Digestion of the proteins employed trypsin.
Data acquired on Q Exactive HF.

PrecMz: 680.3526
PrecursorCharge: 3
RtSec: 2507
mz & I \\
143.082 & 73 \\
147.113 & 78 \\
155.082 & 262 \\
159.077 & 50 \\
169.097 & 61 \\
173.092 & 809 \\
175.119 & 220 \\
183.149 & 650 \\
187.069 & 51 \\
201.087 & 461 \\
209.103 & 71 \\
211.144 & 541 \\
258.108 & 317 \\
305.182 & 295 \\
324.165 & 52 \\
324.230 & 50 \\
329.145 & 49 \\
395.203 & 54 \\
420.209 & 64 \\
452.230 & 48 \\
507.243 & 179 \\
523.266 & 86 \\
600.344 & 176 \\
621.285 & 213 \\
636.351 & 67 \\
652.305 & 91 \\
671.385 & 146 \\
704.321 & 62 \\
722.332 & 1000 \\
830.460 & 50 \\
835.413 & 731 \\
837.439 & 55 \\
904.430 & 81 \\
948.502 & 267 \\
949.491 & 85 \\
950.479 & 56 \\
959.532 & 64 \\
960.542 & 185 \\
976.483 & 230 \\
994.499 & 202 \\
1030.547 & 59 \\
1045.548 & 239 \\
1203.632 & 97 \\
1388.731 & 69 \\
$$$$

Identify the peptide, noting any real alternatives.
AEGASVHAIGTPLITNSDGTK (99%)

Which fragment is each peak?
147.113 [y1], 159.077 [internal AS], 173.092 [a2], 183.149 [internal PL-CO], 201.087 [b2], 209.103 [internal HA], 211.144 [internal PL], 258.108 [b3], 305.182 [y3], 324.165 [internal SVH], 324.230 [internal PLI], 329.145 [b4], 395.203 [internal ASVH], 420.209 [y4], 507.243 [y5], 621.285 [y6], 652.305 [b7], 704.321 [y7-H2O], 722.332 [y7], 835.413 [y8], 948.502 [y9], 976.483 [b11-H2O], 994.499 [b11], 1045.548 [y10], 1203.632 [y12]